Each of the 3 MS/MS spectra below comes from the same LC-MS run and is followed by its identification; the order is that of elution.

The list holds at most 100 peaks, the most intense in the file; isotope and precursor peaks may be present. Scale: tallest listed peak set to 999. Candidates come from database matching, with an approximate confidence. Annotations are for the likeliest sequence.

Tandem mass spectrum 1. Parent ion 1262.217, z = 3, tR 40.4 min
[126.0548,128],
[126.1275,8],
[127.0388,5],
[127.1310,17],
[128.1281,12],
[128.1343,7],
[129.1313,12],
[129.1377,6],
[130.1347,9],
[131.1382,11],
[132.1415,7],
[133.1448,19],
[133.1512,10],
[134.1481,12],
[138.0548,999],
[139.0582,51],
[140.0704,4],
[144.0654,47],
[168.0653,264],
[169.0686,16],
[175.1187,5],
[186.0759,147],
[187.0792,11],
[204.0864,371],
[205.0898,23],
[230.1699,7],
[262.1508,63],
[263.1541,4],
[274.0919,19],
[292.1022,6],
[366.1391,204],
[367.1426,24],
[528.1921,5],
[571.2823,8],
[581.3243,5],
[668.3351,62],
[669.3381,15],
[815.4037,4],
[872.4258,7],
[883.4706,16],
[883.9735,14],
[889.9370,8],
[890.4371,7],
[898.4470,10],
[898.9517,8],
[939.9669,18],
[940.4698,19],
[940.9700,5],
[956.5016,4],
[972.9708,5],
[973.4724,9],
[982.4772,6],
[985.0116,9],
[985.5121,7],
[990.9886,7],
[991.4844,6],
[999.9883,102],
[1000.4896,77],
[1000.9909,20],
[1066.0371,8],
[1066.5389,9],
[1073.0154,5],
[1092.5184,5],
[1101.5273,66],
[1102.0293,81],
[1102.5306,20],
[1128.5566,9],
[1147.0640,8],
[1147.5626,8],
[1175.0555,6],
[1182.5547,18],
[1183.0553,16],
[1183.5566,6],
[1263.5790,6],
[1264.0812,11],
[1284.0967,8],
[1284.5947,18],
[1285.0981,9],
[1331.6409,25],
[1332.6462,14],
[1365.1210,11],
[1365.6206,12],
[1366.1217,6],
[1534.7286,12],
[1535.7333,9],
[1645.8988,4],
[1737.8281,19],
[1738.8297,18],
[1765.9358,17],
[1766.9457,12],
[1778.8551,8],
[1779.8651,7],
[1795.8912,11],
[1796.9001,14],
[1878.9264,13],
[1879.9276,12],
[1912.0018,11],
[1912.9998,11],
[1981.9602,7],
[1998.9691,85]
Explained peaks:
mz,ion
126.1275,reporter
127.1310,reporter
128.1281,reporter
128.1343,reporter
129.1313,reporter
129.1377,reporter
130.1347,reporter
131.1382,reporter
132.1415,reporter
133.1448,reporter
133.1512,reporter
134.1481,reporter
138.0548,ox HexNAc fragment
139.0582,ox HexNAc fragment iso1
144.0654,ox HexNAc fragment
168.0653,ox HexNAc-2H2O
169.0686,ox HexNAc-2H2O iso1
186.0759,ox HexNAc-H2O
187.0792,ox HexNAc-H2O iso1
204.0864,ox HexNAc
205.0898,ox HexNAc iso1
262.1508,y2
263.1541,y2 iso1
366.1391,ox HexHexNAc
367.1426,ox HexHexNAc iso1
668.3351,y6
669.3381,y6 iso1
898.4470,Y0++
898.9517,Y0++ iso1
999.9883,Y1++
1000.4896,Y1++ iso1
1000.9909,Y1++ iso2
1101.5273,y10
1102.5306,y10 iso1
1182.5547,Y3++
1183.0553,Y3++ iso1
1183.5566,Y3++ iso2
1534.7286,b11
1535.7333,b11 iso1
1795.8912,Y0
1796.9001,Y0 iso1
1998.9691,Y1
Putative peptide: (+304.21)-FEN(+1987.71)QTGFPPPDSR at M+1
Chance of being right: 90%

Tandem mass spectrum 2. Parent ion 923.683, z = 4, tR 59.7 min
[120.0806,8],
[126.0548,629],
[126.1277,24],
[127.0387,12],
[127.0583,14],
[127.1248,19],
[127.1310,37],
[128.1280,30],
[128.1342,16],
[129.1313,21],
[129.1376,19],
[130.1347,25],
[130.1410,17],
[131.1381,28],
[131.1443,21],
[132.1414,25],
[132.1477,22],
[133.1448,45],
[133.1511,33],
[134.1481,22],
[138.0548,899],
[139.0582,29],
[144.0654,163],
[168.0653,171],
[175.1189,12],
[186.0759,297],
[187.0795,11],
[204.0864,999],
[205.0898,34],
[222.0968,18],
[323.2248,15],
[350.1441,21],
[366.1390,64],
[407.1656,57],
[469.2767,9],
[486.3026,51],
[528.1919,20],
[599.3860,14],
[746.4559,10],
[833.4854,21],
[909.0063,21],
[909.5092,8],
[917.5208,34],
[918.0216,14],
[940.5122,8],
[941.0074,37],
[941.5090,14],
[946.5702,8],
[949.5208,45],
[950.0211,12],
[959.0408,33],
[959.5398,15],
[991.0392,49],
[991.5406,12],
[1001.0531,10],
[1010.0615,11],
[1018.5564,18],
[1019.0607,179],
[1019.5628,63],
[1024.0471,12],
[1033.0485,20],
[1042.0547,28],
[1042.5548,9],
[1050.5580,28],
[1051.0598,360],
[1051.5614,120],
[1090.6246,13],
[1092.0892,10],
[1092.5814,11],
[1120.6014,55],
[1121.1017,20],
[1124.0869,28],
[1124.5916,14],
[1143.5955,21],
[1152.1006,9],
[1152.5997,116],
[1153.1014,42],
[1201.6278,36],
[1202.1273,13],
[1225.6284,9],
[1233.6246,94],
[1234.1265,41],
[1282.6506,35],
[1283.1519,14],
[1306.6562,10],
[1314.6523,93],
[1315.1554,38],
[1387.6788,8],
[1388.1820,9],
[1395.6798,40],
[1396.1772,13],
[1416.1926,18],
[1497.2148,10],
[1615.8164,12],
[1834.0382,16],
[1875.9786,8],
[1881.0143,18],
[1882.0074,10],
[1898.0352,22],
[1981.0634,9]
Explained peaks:
mz,ion
126.1277,reporter
127.1248,reporter
127.1310,reporter
128.1280,reporter
128.1342,reporter
129.1313,reporter
129.1376,reporter
130.1347,reporter
130.1410,reporter
131.1381,reporter
131.1443,reporter
132.1414,reporter
132.1477,reporter
133.1448,reporter
133.1511,reporter
134.1481,reporter
138.0548,ox HexNAc fragment
139.0582,ox HexNAc fragment iso1
144.0654,ox HexNAc fragment
168.0653,ox HexNAc-2H2O
175.1189,y1
186.0759,ox HexNAc-H2O
187.0795,ox HexNAc-H2O iso1
204.0864,ox HexNAc
205.0898,ox HexNAc iso1
366.1390,ox HexHexNAc
486.3026,y4
528.1919,ox Hex2HexNAc
599.3860,y5
746.4559,y6
833.4854,y7
949.5208,Y0++
950.0211,Y0++ iso1
1051.0598,Y1++
1051.5614,Y1++ iso1
1090.6246,y10
1124.0869,Y1+Fuc++
1124.5916,Y1+Fuc++ iso1
1233.6246,Y3++
1234.1265,Y3++ iso1
1314.6523,Y4++
1315.1554,Y4++ iso1
1395.6798,Y5++
1396.1772,Y5++ iso1
1898.0352,Y0
Putative peptide: (+304.21)-M(+15.99)IENGSLSFLPTLR with an N-glycan of about 1794 Da, composition not settled
Chance of being right: 90%

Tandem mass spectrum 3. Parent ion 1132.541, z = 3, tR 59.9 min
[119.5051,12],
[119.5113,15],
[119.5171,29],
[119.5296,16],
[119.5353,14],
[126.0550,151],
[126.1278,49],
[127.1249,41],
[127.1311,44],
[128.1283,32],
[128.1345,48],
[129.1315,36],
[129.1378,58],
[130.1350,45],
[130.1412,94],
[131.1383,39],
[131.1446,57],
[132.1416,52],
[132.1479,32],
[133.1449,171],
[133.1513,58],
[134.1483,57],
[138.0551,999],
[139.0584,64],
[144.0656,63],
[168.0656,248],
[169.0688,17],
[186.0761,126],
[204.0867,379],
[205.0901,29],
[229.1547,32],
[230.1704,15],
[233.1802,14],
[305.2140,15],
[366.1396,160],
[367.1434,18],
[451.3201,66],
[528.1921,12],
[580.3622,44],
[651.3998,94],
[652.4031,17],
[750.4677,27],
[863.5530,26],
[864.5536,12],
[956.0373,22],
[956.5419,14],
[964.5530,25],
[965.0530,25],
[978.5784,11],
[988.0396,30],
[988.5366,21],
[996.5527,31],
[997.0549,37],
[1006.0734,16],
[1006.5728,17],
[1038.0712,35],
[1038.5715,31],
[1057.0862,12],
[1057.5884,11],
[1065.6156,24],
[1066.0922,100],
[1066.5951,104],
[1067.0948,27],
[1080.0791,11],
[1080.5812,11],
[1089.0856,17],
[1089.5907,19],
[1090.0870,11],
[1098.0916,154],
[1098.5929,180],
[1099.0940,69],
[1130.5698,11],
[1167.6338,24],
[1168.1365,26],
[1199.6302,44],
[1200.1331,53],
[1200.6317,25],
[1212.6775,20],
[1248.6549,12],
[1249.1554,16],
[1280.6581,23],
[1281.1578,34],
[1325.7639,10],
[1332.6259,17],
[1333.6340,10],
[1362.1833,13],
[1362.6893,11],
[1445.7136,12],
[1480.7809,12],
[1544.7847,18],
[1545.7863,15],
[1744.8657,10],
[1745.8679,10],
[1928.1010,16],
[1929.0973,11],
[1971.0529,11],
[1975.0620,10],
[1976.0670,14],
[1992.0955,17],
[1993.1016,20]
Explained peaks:
mz,ion
126.1278,reporter
127.1249,reporter
127.1311,reporter
128.1283,reporter
128.1345,reporter
129.1315,reporter
129.1378,reporter
130.1350,reporter
130.1412,reporter
131.1383,reporter
131.1446,reporter
132.1416,reporter
132.1479,reporter
133.1449,reporter
133.1513,reporter
134.1483,reporter
138.0551,ox HexNAc fragment
139.0584,ox HexNAc fragment iso1
144.0656,ox HexNAc fragment
168.0656,ox HexNAc-2H2O
169.0688,ox HexNAc-2H2O iso1
186.0761,ox HexNAc-H2O
204.0867,ox HexNAc
205.0901,ox HexNAc iso1
305.2140,whole tag
366.1396,ox HexHexNAc
367.1434,ox HexHexNAc iso1
451.3201,y1
528.1921,ox Hex2HexNAc
580.3622,y2
651.3998,y3
652.4031,y3 iso1
750.4677,y4
863.5530,y5
864.5536,y5 iso1
978.5784,y6
996.5527,Y0++
997.0549,Y0++ iso1
1065.6156,y7
1098.0916,Y1++
1098.5929,Y1++ iso1
1099.0940,Y1++ iso2
1199.6302,Y2++
1200.1331,Y2++ iso1
1200.6317,Y2++ iso2
1212.6775,y8
1280.6581,Y3++
1281.1578,Y3++ iso1
1325.7639,y9
1992.0955,Y0
1993.1016,Y0 iso1
Putative peptide: (+304.21)-NM(+15.99)TLFSDLVAEK(+304.21) carrying about 1404 Da of N-glycan of unsettled composition
Chance of being right: 90%

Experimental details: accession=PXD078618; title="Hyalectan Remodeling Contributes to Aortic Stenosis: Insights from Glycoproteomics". organism=Homo sapiens. Sample details: material: aortic valve leaflet; extract: guanidine HCl extract, glycopeptide enriched (HILIC-Z); multiplexed groups: control valve, noncalcified and calcified regions of diseased valve, pooled reference. Peptides were generated by digestion with trypsin. Instrument used: Orbitrap Ascend. Fragmentation used: HCD.